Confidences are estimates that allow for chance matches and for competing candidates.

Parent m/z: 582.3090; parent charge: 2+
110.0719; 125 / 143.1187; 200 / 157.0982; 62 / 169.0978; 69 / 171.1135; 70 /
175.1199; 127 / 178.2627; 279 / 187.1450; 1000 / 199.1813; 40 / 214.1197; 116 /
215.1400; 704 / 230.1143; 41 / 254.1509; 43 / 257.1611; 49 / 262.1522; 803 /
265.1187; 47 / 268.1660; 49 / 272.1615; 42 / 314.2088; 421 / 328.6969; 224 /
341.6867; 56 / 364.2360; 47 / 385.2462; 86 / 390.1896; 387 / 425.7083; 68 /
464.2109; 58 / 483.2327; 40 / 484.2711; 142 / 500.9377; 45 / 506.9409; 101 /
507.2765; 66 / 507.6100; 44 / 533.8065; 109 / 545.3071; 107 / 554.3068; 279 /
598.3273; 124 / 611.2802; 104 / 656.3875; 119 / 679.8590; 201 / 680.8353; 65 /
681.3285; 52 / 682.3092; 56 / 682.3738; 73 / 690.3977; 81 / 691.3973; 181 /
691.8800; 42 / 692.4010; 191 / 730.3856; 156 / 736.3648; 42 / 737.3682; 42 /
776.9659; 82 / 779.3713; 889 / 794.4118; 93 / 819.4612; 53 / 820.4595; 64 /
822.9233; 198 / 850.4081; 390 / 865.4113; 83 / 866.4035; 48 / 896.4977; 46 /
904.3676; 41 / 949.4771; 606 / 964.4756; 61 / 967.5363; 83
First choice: TIVAPAFSN[+0.9840]SR, probability 0.99
Precursor mass error: +4.5 ppm
Matched intensity: 58%
Backbone bonds with an ion: 7 of 10
Neutral mass: 1162.603 Da
Order taken from the database: T1-I2, P5-A6, S8-N9
Assigned peaks:
ion	m/z
internal VA-CO	143.1187
internal AP	169.0978
internal VA	171.1135
y1	175.1199
a2	187.1450
b2	215.1400
y2	262.1522
internal VAP	268.1660
b3	314.2088
b4	385.2462
y7 2+	390.1896
y8 2+	425.7083
y4	464.2109
y5	611.2802
y7	779.3713
y8	850.4081
y9	949.4771

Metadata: Organism: Rhizobium etli CFN 42. Recorded for this sample: strain: CFN42; material: bacteroids from root nodules; setting: symbiosis with Phaseolus vulgaris; time: 18 days post-inoculation. Protease for the digest: trypsin. MS instrument: LTQ | fragmentation: HCD.